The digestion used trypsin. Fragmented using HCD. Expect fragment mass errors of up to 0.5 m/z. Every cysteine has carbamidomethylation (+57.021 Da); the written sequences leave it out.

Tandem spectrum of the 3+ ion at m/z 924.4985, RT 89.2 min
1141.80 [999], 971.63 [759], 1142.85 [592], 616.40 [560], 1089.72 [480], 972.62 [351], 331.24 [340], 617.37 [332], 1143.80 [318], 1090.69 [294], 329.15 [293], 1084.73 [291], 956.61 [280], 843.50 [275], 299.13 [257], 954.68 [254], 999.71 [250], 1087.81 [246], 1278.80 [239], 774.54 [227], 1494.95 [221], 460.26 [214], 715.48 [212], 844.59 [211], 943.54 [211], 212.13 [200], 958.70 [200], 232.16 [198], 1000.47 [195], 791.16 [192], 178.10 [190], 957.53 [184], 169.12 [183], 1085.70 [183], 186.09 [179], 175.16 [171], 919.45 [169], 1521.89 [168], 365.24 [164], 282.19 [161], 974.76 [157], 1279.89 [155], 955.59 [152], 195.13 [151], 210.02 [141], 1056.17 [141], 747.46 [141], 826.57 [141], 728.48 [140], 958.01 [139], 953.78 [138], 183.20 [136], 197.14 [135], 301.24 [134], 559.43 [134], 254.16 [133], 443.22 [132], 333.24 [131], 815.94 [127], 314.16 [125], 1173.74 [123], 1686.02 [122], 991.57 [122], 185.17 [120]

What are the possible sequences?
KGIQSFLLSIYNEHGIQQVGVEVGR
Conf.: 99%
Could also be: none found

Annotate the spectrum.
169.12 = b2-NH3, 175.16 = y1, 186.09 = b2, 232.16 = y2, 314.16 = y3-NH3, 331.24 = y3, 443.22 = y4-NH3, 460.26 = y4, 559.43 = y5, 616.40 = y6, 715.48 = y7, 747.46 = b13^2, 774.54 = b7, 815.94 = b14^2, 826.57 = y8-NH3, 843.50 = y8, 971.63 = y9, 972.62 = y9 13C, 974.76 = b9, 999.71 = y18^2, 1056.17 = y19^2, 1084.73 = y10, 1085.70 = y10 13C, 1087.81 = b10, 1141.80 = y11, 1142.85 = y11 13C, 1278.80 = y12, 1279.89 = y12 13C, 1521.89 = y14